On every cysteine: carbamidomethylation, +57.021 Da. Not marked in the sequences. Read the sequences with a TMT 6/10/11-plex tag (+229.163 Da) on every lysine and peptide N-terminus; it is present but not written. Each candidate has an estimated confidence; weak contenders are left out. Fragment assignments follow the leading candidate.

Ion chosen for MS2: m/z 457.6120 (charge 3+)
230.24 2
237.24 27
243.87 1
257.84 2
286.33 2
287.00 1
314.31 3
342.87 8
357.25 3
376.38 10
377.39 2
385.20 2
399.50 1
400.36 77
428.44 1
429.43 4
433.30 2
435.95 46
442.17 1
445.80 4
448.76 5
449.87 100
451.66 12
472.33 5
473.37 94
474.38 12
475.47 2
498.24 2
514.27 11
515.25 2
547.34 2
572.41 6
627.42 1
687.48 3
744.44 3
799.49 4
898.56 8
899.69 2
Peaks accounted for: 449.87 is b(6)^2 | 473.37 is y(2) | 400.36 is b(5)^2 | 237.24 is y(2)^2 | 474.38 is y(2) iso1 | 451.66 is parent-18^3 | 514.27 is b(2) | 376.38 is y(1) | 342.87 is b(4)^2 | 898.56 is b(6) | 572.41 is y(3) | 429.43 is y(6)^2 | 799.49 is b(5) | 314.31 is b(3)^2 | 687.48 is y(4) | 744.44 is y(5) | 515.25 is b(2) iso1 | 257.84 is b(2)^2 | 899.69 is b(6) iso1 | 627.42 is b(3)
Candidate: FHLGDVPK [confident]
Modified residues: only the fixed ones
Precursor error: +1.3 ppm
Matched intensity: 82%
Cleavages seen: 6 of 7
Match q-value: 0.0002
Precursor neutral mass: 1369.814 Da

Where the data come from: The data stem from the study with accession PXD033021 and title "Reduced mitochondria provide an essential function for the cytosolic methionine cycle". Biological source: Paratrimastix pyriformis. Experimental condition: material: cells; tmt channels: differential centrifugation subcellular fractions (LOPIT). The peptides come from proteins digested with trypsin. Which instrument and fragmentation? Orbitrap Fusion and CID. Fragment tolerance: 0.5 m/z.